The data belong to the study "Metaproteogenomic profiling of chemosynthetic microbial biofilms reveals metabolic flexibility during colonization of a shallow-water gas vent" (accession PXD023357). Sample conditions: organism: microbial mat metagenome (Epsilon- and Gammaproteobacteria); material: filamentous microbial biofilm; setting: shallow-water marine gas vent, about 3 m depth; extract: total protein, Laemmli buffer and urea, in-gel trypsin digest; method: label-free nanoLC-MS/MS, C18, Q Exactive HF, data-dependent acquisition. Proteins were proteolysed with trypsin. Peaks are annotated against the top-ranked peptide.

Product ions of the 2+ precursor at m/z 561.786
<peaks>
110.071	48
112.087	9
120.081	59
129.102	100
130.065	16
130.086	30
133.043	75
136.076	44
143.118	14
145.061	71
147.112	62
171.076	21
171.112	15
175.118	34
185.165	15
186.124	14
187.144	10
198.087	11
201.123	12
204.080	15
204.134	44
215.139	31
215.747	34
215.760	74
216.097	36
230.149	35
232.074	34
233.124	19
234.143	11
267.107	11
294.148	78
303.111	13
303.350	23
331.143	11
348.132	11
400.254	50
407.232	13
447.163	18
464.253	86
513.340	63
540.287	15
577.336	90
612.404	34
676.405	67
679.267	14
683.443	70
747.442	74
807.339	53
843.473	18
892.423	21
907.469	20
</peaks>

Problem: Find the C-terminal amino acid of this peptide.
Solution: Lysine (K).

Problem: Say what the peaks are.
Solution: 147.112 [y1+ +K], 294.148 [y2+ +M[Oxidation]], 407.232 [y3+ +I], 464.253 [y4+ +G], 577.336 [y5+ +L], 676.405 [y6+ +V], 747.442 [y7+ +A], 907.469 [y8+ +C[Carbamidomethyl]], 145.061 [b2+ +SG], 216.097 [b3+ +A], 447.163 [b5+ +C[Carbamidomethyl]A], 129.102 [y1-H2O+], 130.086 [y1-NH3+], 230.149 [y2-CH4SO+], 400.254 [y4-CH4SO+], 513.340 [y5-CH4SO+], 612.404 [y6-CH4SO+], 683.443 [y7-CH4SO+], 843.473 [y8-CH4SO+], 198.087 [b3-H2O+], 303.111 [int(AC[Carbamidomethyl]A)], 331.143 [int(C[Carbamidomethyl]AV)], 133.043 [imm. C(cam)]

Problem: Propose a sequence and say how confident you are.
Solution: SGAC[Carbamidomethyl]AVLGIM[Oxidation]K - 99%

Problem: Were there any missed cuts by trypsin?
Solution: None.

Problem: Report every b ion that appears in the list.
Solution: b2, b3 and b5.

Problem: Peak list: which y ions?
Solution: y1, y2, y3, y4, y5, y6, y7 and y8.

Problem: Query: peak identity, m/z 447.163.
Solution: The peak at m/z 447.163 belongs to b5+, i.e. the first 5 residues (SGACA), charge 1+.